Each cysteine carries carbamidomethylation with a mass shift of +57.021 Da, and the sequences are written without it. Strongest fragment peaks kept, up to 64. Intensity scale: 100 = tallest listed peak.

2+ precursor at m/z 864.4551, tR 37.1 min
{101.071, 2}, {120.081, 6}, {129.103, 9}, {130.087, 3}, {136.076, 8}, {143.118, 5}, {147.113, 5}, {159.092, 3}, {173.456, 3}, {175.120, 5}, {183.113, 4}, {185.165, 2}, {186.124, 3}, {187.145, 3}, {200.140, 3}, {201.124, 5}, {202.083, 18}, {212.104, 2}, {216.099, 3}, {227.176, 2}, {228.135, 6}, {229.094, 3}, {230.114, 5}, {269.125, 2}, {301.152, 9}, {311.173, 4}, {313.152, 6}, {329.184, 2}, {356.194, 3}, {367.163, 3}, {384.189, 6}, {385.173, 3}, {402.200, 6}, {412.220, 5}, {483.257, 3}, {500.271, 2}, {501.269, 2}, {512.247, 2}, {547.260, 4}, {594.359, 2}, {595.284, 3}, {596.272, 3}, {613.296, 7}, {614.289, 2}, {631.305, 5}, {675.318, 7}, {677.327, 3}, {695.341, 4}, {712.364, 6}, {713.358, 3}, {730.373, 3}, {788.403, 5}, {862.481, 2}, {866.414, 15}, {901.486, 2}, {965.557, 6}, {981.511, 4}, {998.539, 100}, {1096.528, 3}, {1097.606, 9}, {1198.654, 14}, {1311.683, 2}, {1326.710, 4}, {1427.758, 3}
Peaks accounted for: 175.120 y1 +R, 547.260 y5, 675.318 y6 +Q, 788.403 y7 +L, 901.486 y8 +L, 998.539 y9 +P, 1097.606 y10 +V, 1198.654 y11 +T, 1326.710 y12 +Q, 1427.758 y13 +T, 202.083 b2 +SN, 301.152 b3 +V, 402.200 b4 +T, 631.305 b6 +QT, 730.373 b7 +V, 981.511 y9-NH3, 384.189 b4-H2O, 385.173 b4-NH3, 512.247 b5-H2O, 613.296 b6-H2O, 712.364 b7-H2O, 183.113 int. VT-H2O, 201.124 int. VT, 212.104 int. TQ-H2O, 227.176 int. LL, 230.114 int. TQ, 311.173 int. VTQ-H2O, 329.184 int. VTQ, 356.194 int. LQN, 101.071 imm. Q
Best candidate: SNVTQTVPLLQNSNGR, probability 0.99
Elemental formula: C71H122N24O26
Calculated monoisotopic mass: 1726.8962 Da
Intensity explained: 65%
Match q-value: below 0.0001
Precursor neutral mass: 1726.896 Da

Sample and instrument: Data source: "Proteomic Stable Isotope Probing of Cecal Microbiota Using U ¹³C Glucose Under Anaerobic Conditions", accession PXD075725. Recorded for this sample: organism: mouse cecal microbiota; treatment: 100% U-13C glucose labelling; medium: deoxygenated M9 medium with 0.3 g/L sodium thioglycolate; setting: anaerobic incubation. Protease: trypsin. Tandem mass spectra were obtained on Orbitrap Fusion Lumos by means of HCD fragmentation.